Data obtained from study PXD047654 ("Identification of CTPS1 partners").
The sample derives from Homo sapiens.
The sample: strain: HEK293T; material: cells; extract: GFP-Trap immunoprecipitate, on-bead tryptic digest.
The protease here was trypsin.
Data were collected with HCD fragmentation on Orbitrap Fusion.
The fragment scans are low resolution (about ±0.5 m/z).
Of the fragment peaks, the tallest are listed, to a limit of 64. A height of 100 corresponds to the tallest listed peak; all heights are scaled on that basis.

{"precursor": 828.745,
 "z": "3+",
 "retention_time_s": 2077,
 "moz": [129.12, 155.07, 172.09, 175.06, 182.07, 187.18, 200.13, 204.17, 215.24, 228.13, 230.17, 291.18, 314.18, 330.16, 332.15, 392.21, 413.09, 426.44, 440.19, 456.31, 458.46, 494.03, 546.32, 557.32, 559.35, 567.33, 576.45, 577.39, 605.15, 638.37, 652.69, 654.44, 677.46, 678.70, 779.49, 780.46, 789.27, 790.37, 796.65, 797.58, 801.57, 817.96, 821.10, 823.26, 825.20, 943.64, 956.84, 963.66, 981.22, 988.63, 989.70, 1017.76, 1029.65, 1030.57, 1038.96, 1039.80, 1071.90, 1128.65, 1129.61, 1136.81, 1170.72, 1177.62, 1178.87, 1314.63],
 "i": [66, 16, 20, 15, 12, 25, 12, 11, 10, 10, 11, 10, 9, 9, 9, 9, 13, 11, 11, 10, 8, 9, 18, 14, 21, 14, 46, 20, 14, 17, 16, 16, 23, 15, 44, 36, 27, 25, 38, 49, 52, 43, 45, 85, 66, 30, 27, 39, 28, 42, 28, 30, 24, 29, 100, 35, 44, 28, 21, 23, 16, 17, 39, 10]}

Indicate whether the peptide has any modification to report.
None to report.

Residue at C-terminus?
It is lysine (K).

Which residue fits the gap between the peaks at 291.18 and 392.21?
Observed difference: 101.03. Matching residue: threonine (T). Residue mass: 101.05.

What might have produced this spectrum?
  KTLTDGVLDINHEQENTPSTSGK [99%]

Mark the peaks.
129.12 is y1-H2O+, 172.09 is b3++, 204.17 is y2+, 230.17 is b2+, 291.18 is y3+, 392.21 is y4+, 559.35 is b5+, 576.45 is y6+, 577.39 is y6+ M+1, 654.44 is b12++, 677.46 is y7+, 943.64 is b9+, 963.66 is y18++, 1030.57 is y10-H2O+, 1071.90 is y20++, 1170.72 is b11+, 1177.62 is y11+, 1178.87 is y22++, 1314.63 is y12+